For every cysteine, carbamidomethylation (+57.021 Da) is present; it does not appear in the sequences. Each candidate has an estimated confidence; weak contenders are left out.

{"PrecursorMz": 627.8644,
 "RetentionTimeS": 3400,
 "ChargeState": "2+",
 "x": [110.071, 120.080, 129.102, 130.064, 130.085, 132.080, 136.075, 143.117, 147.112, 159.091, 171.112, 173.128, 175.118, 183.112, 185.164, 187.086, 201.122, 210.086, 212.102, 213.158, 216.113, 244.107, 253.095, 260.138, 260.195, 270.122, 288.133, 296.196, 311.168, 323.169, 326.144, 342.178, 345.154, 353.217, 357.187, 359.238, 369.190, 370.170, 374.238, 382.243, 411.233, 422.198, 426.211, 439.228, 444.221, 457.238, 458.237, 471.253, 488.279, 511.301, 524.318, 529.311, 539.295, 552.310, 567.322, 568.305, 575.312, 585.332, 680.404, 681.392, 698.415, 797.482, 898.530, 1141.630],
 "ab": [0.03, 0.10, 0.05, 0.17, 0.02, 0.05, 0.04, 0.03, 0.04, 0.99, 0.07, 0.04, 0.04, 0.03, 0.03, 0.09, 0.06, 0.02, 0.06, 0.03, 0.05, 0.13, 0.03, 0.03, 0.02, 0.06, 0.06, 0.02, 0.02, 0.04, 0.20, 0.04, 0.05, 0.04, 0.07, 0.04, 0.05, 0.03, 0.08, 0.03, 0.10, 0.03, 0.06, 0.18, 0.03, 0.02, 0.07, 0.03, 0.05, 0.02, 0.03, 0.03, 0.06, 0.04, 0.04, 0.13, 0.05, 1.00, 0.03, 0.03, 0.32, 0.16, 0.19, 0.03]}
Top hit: LGWTVIPNNLK (confidence 99%)
Modifications: none | Monoisotopic mass: 1253.7132 Da | Matched intensity: 78% | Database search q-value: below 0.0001 | Source protein: Aminotransferase class I/classII large domain-containing protein (PHATRDRAFT_22909, B7G959) | Neutral mass: 1253.714 Da
Assigned peaks:
- y1, 147.112
- y2, 260.195
- y3, 374.238
- y4, 488.279
- y5, 585.332
- y6, 698.415
- y7, 797.482
- y8, 898.530
- y10, 1141.630
- b2, 171.112
- b3, 357.187
- b4, 458.237
- y1-H2O, 129.102
- y1-NH3, 130.085
- y4-NH3, 471.253
- y5-NH3, 568.305
- y6-NH3, 681.392
- b5-H2O, 539.295
- a2, 143.117
- int TV-CO, 173.128
- int TV-H2O, 183.112
- int VI-CO, 185.164
- int TV, 201.122
- int PN, 212.102
- int VI, 213.158
- int GW-CO, 216.113
- int GW, 244.107
- int WT-CO, 260.138
- int WT-H2O, 270.122
- int WT, 288.133
- int PNN, 326.144
- int NNL, 342.178
- int GWT, 345.154
- int IPNN, 439.228
- int GWTV, 444.221
- imm W, 159.091

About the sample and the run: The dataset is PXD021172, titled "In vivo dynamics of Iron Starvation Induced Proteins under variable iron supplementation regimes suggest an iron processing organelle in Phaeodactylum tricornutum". The sample analysed here came from Phaeodactylum tricornutum. Experimental condition: material: cells. Proteins were subjected to digestion with trypsin. Spectra from Q Exactive Plus.